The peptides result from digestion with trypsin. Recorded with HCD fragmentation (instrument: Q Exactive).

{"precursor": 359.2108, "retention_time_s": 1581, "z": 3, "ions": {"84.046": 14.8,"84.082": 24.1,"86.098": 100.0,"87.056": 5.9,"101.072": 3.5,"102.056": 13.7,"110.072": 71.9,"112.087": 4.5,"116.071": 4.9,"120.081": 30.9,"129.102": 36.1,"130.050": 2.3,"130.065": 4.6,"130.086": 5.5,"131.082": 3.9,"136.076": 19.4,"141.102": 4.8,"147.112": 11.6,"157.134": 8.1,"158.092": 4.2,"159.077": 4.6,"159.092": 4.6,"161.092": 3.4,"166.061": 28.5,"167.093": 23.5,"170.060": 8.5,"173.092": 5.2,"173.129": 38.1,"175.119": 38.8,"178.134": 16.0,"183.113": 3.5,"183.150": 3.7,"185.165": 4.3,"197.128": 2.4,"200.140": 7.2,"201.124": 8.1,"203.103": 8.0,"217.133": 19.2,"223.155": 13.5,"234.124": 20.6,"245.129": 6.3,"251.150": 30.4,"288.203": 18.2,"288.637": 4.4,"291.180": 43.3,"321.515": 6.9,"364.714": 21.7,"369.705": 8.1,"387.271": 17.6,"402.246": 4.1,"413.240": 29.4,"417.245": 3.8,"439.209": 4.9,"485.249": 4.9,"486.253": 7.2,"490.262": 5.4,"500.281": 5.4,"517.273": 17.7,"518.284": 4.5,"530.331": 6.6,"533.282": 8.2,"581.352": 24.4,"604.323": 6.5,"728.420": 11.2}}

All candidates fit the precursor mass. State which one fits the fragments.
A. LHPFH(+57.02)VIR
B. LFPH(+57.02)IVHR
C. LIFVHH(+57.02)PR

A fits best.

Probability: 90%
Fragment annotation: immonium L/I = 86.098, immonium H = 110.072, immonium R-NH3 = 112.087, immonium F = 120.081, y1-NH3 = 158.092, y1 = 175.119, internal-PF-CO = 217.133, a2 = 223.155, internal-PF = 245.129, b2 = 251.150, y2 = 288.203, y4(2+) = 291.180, y7(3+) = 321.515, y5(2+) = 364.714, y3 = 387.271, y6(2+) = 413.240, internal-PFH(+57.02) = 439.209, y4 = 581.352, y5 = 728.420